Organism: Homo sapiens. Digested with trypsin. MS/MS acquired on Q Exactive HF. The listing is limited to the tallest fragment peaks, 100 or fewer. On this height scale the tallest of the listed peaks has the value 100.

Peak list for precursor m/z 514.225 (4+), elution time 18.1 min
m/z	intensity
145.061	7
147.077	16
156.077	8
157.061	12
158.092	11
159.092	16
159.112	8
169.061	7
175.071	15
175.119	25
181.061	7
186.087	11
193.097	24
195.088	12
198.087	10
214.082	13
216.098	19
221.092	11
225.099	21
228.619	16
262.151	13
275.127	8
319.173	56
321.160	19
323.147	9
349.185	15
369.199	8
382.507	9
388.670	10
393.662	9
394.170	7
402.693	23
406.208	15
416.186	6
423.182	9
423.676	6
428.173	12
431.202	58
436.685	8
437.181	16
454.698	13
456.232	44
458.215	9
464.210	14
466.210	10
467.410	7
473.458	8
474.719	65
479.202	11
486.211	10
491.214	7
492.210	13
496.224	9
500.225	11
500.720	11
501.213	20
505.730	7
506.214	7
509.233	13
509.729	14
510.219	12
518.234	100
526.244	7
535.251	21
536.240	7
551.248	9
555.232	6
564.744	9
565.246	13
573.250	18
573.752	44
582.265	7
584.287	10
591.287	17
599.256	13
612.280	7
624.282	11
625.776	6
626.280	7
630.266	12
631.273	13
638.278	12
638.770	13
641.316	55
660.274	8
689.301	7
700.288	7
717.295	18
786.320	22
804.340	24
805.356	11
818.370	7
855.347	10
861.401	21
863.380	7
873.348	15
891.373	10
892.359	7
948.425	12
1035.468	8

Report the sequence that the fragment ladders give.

In neutral form, the 4+ precursor at m/z 514.225 has a mass of 2052.871 Da.

y series read C-terminus first; origin at water plus a proton (19.018):
y1 175.119: +156.101 = R
y2 262.151: +87.032 = S
y3 319.173: +57.022 = G
y4 456.232: +137.059 = H
y5 584.287: +128.055 = Q
y6 641.316: +57.029 = G
y8 861.401: +220.085 = possibly G + Y (order not shown)
y9 948.425: +87.024 = S
y10 1035.468: +87.043 = S
MH+ - last y ion: 1018.41 = residues not identified by this step

b series, N-terminal residue first, counted from a proton (1.007):
b2 221.092: +220.085 = possibly G + Y (order not shown)
b4 486.211: +265.119 = possibly H + Q (order not shown)
b5 573.250: +87.039 = S
b6 660.274: +87.024 = S
b7 717.295: +57.021 = G
b8 804.340: +87.045 = S
b9 891.373: +87.033 = S

Joining the ladders at b 891.373 and y 1035.468: 128.04 = Q

The steps fix <220.085><265.119>SSGSSQSS<220.085>GQHGSR, where a mass stands for residues that they leave open.

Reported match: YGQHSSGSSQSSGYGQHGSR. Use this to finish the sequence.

220.085 = YG (calculated 220.085)
265.119 = QH (calculated 265.117)
220.085 = GY (calculated 220.085)
Total: 2052.863 Da calculated, 2052.871 Da from the precursor.

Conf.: confident
Peaks accounted for: 518.23 y(10)^2+, 474.72 y(9)^2+, 431.20 y(8)^2+, 319.17 y(3), 641.32 y(6), 456.23 y(4), 573.75 y(11)-NH3^2+, 175.12 y(1), 193.10 a(2), 804.34 b(8), 402.69 y(7)^2+, 786.32 b(8)-H2O, 861.40 y(8), 225.10 int. HS, 501.21 b(10)-H2O^2+, 321.16 y(6)^2+, 216.10 int. SQ, 573.25 b(5), 717.30 b(7), 228.62 y(4)^2+, 147.08 int. SS-CO, 437.18 b(9)-H2O^2+, 175.07 int. SS, 873.35 b(9)-H2O, 509.73 precursor-H2O^4+, 509.23 y(10)-H2O^2+, 262.15 y(2), 195.09 int. HG, 948.43 y(9), 510.22 b(10)^2+, 157.06 int. SS-H2O, 624.28 y(6)-NH3, 158.09 y(1)-NH3, 186.09 int. GQ, 221.09 b(2), 466.21 y(9)-NH3^2+, 198.09 int. SQ-H2O, 891.37 b(9), 584.29 y(5), 486.21 b(4), 393.66 b(8)-H2O^2+, 458.22 a(4), 323.15 int. GQH, 473.46 y(19)^4+, 660.27 b(6), 1035.47 y(10), 689.30 y(14)-NH3^2+, 626.28 y(12)^2+ M+1, 145.06 int. SG, 582.27 y(11)^2+, 625.78 y(12)^2+, 555.23 b(5)-H2O